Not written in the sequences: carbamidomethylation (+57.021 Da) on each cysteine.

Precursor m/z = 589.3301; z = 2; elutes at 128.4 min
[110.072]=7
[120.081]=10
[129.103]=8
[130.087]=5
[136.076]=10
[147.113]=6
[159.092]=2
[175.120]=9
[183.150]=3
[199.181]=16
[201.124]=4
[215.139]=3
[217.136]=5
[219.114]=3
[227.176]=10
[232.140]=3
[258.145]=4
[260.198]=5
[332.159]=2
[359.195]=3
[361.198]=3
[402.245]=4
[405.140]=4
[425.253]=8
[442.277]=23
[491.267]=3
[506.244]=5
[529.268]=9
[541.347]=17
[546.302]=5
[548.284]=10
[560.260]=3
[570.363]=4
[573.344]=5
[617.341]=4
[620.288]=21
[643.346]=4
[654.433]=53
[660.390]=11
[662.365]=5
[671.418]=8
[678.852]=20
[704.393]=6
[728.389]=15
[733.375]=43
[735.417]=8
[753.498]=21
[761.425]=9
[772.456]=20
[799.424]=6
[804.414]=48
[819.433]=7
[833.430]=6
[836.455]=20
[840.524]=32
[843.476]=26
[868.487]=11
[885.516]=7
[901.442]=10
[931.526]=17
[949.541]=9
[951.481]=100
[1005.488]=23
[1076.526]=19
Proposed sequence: LLFALNEETK
Assignment confidence: 0.99
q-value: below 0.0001
Source protein: Putative serine/threonine protein phosphatase, related protein (BN1205_062980, B9Q6T7)
Residues: 1022-1031
Protein's organism: Toxoplasma gondii
Fragment assignments:
[110.072]=7 <?>
[120.081]=10 <imm F>
[129.103]=8 <y1-H2O>
[130.087]=5 <y1-NH3>
[136.076]=10 <?>
[147.113]=6 <y1>
[159.092]=2 <?>
[175.120]=9 <?>
[183.150]=3 <?>
[199.181]=16 <a2>
[201.124]=4 <?>
[215.139]=3 <?>
[217.136]=5 <?>
[219.114]=3 <?>
[227.176]=10 <b2>
[232.140]=3 <?>
[258.145]=4 <?>
[260.198]=5 <?>
[332.159]=2 <?>
[359.195]=3 <y3-H2O>
[361.198]=3 <?>
[402.245]=4 <?>
[405.140]=4 <?>
[425.253]=8 <?>
[442.277]=23 <?>
[491.267]=3 <?>
[506.244]=5 <y4>
[529.268]=9 <?>
[541.347]=17 <?>
[546.302]=5 <?>
[548.284]=10 <?>
[560.260]=3 <?>
[570.363]=4 <?>
[573.344]=5 <?>
[617.341]=4 <?>
[620.288]=21 <y5>
[643.346]=4 <?>
[654.433]=53 <?>
[660.390]=11 <?>
[662.365]=5 <?>
[671.418]=8 <?>
[678.852]=20 <?>
[704.393]=6 <?>
[728.389]=15 <?>
[733.375]=43 <y6>
[735.417]=8 <?>
[753.498]=21 <?>
[761.425]=9 <?>
[772.456]=20 <?>
[799.424]=6 <?>
[804.414]=48 <y7>
[819.433]=7 <?>
[833.430]=6 <?>
[836.455]=20 <?>
[840.524]=32 <?>
[843.476]=26 <?>
[868.487]=11 <?>
[885.516]=7 <?>
[901.442]=10 <?>
[931.526]=17 <?>
[949.541]=9 <?>
[951.481]=100 <y8>
[1005.488]=23 <?>
[1076.526]=19 <?>
Likely co-fragmented peptide: GDYSVLVPGLR/2 at m/z 588.33, with y1 175.120, y4 442.277, y5 541.347, y6 654.433, y7 753.498

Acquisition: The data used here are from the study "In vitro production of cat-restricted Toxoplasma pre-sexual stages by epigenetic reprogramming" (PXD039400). Species in the dataset: Homo sapiens and Toxoplasma gondii RH. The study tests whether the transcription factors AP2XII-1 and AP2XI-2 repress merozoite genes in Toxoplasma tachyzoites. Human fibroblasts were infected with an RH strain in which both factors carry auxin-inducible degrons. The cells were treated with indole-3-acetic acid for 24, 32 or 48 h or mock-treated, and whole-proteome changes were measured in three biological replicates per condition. Conditions of this sample: strain: RH AP2XII-1 mAID / AP2XI-2 mAID; material: infected human foreskin fibroblast cells; genotype: AP2XII-1 and AP2XI-2 conditional double knockdown (auxin-inducible degron); treatment: indole-3-acetic acid (AP2 depletion); time: 48 h; medium: DMEM with 10% fetal bovine serum. Protease used: trypsin. Tandem mass spectra were obtained on Q Exactive HF.